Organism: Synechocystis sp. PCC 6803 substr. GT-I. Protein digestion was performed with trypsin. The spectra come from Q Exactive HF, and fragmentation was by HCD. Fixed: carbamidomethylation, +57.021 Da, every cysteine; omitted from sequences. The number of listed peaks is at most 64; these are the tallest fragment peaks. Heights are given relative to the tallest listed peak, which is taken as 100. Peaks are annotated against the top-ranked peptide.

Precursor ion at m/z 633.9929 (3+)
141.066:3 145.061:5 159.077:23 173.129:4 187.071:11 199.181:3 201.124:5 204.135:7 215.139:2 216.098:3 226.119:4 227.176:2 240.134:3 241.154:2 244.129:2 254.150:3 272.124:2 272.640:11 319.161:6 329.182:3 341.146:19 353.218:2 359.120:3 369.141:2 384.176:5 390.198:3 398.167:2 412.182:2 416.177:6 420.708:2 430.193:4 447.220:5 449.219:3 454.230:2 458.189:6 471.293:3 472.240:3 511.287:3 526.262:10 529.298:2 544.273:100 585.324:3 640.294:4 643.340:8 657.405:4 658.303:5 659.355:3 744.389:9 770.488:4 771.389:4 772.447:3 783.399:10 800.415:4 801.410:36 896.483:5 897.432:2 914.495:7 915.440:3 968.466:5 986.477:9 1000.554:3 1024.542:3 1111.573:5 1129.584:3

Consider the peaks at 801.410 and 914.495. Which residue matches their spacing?
Delta = 113.085; match: leucine or isoleucine (L/I) (residue mass 113.084).

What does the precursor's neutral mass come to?
1898.957 Da; that is (m/z − 1.00728) times 3.

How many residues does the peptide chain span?
Residue count: 21.

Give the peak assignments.
- 544.273: y6
- 801.410: y9
- 159.077: a2
- 341.146: PGAD internal
- 187.071: b2
- 272.640: y6++
- 783.399: y9-H2O
- 526.262: y6-H2O
- 986.477: b11
- 744.389: y8
- 643.340: y7
- 204.135: y2
- 914.495: y10
- 319.161: y3
- 458.189: b5
- 658.303: b7
- 447.220: y5
- 896.483: y10-H2O
- 145.061: SG internal
- 1111.573: y13-H2O
- 201.124: SL internal
- 968.466: b11-H2O
- 640.294: b7-H2O
- 771.389: b8
- 173.129: SL-CO internal
- 430.193: y5-NH3
- 226.119: PGA internal
- 359.120: b4
- 1129.584: y13
- 216.098: SGA internal
- 254.150: VPG internal
- 199.181: LL-CO internal
- 915.440: b10
- 329.182: LSGA internal
- 390.198: y4
- 1024.542: y12-H2O
- 227.176: LL internal
- 897.432: b10-H2O
- 398.167: PGADG internal
- 272.124: N[Deamidated]GV internal
- 244.129: GVS internal

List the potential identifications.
{"DAN[Deamidated]GVSLLSGALGTVPGADGK": "95%"}